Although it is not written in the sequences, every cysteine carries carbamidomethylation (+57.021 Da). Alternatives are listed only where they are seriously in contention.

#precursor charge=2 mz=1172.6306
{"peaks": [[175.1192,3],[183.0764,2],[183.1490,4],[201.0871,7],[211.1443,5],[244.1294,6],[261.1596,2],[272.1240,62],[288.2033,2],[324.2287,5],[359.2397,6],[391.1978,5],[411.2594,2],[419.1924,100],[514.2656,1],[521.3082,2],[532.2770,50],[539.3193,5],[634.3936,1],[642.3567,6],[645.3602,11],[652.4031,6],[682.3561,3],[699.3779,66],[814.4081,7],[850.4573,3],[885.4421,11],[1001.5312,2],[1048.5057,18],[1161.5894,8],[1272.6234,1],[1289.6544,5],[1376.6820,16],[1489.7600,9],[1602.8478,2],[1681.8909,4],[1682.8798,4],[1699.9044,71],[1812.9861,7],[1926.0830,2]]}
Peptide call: (fo)-TAAFLLPILSQIYADGPGEALR
Assignment confidence: probable
Other contenders: n/a
PTMs: formylation on the N-terminus; Molecular formula: C108H170N26O32; Theoretical neutral mass: 2343.2474 Da; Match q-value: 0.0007; From protein: ATP-dependent RNA helicase DDX3X (Ddx3x, Q62167); Species: Mus musculus; Precursor neutral mass: 2343.247 Da; Residues whose order the peaks leave open: T1-A2, P17-E19
Assigned peaks:
419.1924  b4
1699.9044  y16
699.3779  y7
272.1240  b3
532.2770  b5
1048.5057  y10
1376.6820  y13
885.4421  y9
645.3602  b6
1489.7600  y14
1161.5894  y11
814.4081  y8
1812.9861  y17
201.0871  b2
642.3567  y6
244.1294  a3
652.4031  internal PILSQI
359.2397  y3
211.1443  internal LP
539.3193  internal PILSQ
1289.6544  y12
391.1978  a4
324.2287  internal LLP
1682.8798  y16-NH3
183.1490  internal LP-CO
1681.8909  y16-H2O
175.1192  y1
850.4573  y16^2
682.3561  y7-NH3
411.2594  internal PILS
1602.8478  y15
261.1596  internal FL
183.0764  b2-H2O
288.2033  y2
1926.0830  y18
1272.6234  y12-NH3
514.2656  b5-H2O

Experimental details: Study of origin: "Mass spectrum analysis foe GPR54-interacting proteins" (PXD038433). Organism of origin: Mus musculus. Recorded for this sample: strain: RAW264.7; material: macrophage cell line whole-cell lysate; time: 20 minutes; extract: anti-Gpr54 immunoprecipitation, on-bead tryptic digest. Protein digestion was performed with trypsin. Instrument used: Q Exactive. Fragmentation used: HCD.